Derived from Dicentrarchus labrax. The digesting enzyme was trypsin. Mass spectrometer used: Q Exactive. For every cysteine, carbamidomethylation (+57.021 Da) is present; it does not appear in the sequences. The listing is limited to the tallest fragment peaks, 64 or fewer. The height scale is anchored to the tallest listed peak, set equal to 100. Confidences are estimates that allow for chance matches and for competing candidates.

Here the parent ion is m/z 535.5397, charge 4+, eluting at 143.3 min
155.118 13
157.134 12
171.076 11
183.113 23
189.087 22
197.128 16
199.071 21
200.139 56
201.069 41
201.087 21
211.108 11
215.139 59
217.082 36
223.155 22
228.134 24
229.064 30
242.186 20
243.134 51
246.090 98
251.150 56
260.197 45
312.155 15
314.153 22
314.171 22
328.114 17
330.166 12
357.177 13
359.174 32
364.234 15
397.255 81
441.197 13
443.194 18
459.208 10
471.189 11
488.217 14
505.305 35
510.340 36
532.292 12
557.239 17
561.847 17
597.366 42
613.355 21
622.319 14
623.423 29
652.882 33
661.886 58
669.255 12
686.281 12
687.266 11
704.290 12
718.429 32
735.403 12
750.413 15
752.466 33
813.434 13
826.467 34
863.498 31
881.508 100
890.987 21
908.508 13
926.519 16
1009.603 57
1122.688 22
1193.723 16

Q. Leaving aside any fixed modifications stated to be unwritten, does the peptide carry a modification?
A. No reportable modification.

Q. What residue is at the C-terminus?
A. K (lysine).

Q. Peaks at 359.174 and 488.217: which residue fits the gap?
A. The match is glutamate (E): gap 129.043, residue mass 129.043.

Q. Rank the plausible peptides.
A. MNLESEIEALKEELIHLK 0.99

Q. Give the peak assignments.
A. y7 at 881.508, b2 at 246.090, y3 at 397.255, int(LE-CO) at 215.139, y11 2+ at 661.886, y8 at 1009.603, int(IH) at 251.150, int(NL-CO) at 200.139, int(LE) at 243.134, y2 at 260.197, y10 2+ at 597.366, y4 at 510.340, int(ES) at 217.082, y8 2+ at 505.305, y14 2+ at 826.467, y11-H2O 2+ at 652.882, y6 at 752.466, b3 at 359.174, y12 2+ at 718.429, y7-H2O at 863.498, b2-NH3 at 229.064, y5 at 623.423, int(NL) at 228.134, int(IEA) at 314.171, int(IH-CO) at 223.155, int(ES-CO) at 189.087, y9 at 1122.688, y15 2+ at 890.987, int(ES-H2O) at 199.071, int(EA) at 201.087, y2-H2O at 242.186, y9 2+ at 561.847, b5-H2O at 557.239, y10 at 1193.723, int(LES-H2O) at 312.155, int(LIH) at 364.234, b4 at 488.217, int(NLE) at 357.177, b6 at 704.290, int(LES) at 330.166, b6-H2O at 686.281, b4-NH3 at 471.189, b6-NH3 at 687.266, int(LESE) at 459.208

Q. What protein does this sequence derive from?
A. Keratin 18a, tandem duplicate 1 (LOC127377292, A0A8P4KAR8), residues 203 to 220.

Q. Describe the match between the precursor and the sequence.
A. Theory gives m/z 535.5396; the error is then +0.2 ppm.

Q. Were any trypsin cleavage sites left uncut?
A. 1, after K11.